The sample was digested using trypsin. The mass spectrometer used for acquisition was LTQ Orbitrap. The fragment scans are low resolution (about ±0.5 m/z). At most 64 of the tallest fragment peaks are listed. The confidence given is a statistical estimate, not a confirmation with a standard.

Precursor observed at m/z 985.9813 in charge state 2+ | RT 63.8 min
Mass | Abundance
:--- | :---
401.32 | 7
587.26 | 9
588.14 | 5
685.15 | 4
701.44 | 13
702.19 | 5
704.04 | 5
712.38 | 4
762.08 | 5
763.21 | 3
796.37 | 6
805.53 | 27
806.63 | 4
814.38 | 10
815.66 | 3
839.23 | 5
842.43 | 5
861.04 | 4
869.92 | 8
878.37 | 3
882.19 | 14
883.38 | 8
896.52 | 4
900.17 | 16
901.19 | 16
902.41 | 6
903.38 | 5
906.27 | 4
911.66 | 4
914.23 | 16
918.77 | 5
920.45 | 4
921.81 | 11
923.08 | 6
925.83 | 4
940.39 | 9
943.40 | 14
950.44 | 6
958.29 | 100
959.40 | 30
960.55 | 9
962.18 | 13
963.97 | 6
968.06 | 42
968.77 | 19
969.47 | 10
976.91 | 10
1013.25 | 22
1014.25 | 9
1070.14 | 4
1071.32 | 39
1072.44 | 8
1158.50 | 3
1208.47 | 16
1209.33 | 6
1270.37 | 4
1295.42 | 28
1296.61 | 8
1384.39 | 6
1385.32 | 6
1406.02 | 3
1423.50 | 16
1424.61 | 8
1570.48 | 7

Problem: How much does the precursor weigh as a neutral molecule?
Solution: Computed: 1969.948 Da. Method: (m/z − 1.00728) × 2.

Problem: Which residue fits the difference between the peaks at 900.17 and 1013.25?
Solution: Taking the difference yields 113.08, in agreement with leucine or isoleucine (L/I), residue mass 113.08.

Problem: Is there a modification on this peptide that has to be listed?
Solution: Yes, the peptide is modified: a heavy SILAC label on R17.

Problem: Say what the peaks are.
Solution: 587.26 is y(4), 901.19 is y(7), 958.29 is y(8), 1071.32 is y(9), 1208.47 is y(10), 1295.42 is y(11), 1423.50 is y(12), 712.38 is y(12)^2, 869.92 is y(15)^2, 920.45 is y(16)^2, 900.17 is b(8), 1013.25 is b(9), 1270.37 is b(12), 1384.39 is b(13), 1570.48 is b(14), 882.19 is b(8)-18, 814.38 is y(6) or b(15)^2, 976.91 is precursor-18^2, 883.38 is b(8)-18 M+1, 959.40 is y(8) M+1, 1014.25 is b(9) M+1, 1072.44 is y(9) M+1, 1209.33 is y(10) M+1, 1296.61 is y(11) M+1, 1424.61 is y(12) M+1

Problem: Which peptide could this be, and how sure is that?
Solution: MTESVQSHIGSLNWGYR[+6.0201]
Reliability: confident

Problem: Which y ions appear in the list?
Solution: y4, y7, y8, y9, y10, y11, y12, y15 and y16.

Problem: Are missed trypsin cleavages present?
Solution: Zero.

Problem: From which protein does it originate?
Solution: Thioredoxin reductase 1, cytoplasmic (Txnrd1, Q9JMH6), residues 215 to 231.

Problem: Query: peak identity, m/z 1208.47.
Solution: Ion y(10) is the peak at m/z 1208.47: the last 10 residues (HIGSLNWGYR), charge 1+.